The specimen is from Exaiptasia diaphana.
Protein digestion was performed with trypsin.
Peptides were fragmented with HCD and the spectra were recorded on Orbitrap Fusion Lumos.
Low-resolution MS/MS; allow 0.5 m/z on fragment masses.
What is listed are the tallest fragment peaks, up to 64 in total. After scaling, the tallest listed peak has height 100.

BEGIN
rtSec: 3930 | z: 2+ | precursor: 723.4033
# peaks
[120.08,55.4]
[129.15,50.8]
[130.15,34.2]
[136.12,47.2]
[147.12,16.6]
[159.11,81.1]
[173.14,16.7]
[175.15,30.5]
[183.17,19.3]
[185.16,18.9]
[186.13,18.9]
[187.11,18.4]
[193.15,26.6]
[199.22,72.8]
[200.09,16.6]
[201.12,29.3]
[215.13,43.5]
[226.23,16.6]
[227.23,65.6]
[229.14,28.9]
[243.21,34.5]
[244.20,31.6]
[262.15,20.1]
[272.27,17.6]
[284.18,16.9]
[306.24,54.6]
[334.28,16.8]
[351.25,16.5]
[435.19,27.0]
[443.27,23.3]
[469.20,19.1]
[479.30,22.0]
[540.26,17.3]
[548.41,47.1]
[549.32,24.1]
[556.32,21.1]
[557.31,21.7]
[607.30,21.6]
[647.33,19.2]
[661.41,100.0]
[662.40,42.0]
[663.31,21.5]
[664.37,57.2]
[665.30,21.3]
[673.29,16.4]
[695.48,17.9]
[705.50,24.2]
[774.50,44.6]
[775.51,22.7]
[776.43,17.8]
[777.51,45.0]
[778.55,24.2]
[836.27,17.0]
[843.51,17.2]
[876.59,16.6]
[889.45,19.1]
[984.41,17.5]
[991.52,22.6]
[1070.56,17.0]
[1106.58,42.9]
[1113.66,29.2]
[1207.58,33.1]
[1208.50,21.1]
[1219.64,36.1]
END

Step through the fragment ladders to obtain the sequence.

The precursor at m/z 723.4033 with charge 2+ has a neutral mass of 1444.792 Da.

With water plus a proton (19.018) as the starting point, the y ladder from the C-terminus reads:
y1 147.12: +128.10 = K/Q
y3 351.25: +204.13 = a gap that may be F + G, or G + M(+15.99) (this step gives no order)
y 479.30: +128.05 = a gap that may be K/Q, or A + G (this step gives no order)
y 607.30: +128.00 = K/Q
y 664.37: +57.07 = G
y 777.51: +113.14 = L/I
y 876.59: +99.08 = V
y 991.52: +114.93 = D
y 1106.58: +115.06 = D
y 1219.64: +113.06 = L/I
What is left from the last y ion to MH+: 226.16 = a gap that may be E + P, or L/I + L/I (this step gives no order)

The steps fix {226.16}LDDVLG(K/Q){128.05}{204.13}(K/Q), where a mass stands for residues that they leave open. Leu and Ile weigh the same, so both are written L.

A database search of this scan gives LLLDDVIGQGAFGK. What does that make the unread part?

- LL: calculated 226.168, observed 226.16
- GA: calculated 128.059, observed 128.05
- FG: calculated 204.090, observed 204.13
Whole peptide: calculated 1444.793 Da, measured 1444.792.

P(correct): 99%
Peak annotations: 199.22 is a_2; 227.23 is b_2; 664.37 is y_7; 120.08 is immonium F; 129.15 is y_1-H2O; 777.51 is y_8; 1106.58 is y_11; 1219.64 is y_12; 778.55 is y_8 isotope; 991.52 is y_10; 479.30 is y_5; 607.30 is y_6; 665.30 is y_7 isotope; 647.33 is y_7-NH3; 186.13 is y_2-H2O; 334.28 is y_3-NH3; 147.12 is y_1; 876.59 is y_9; 351.25 is y_3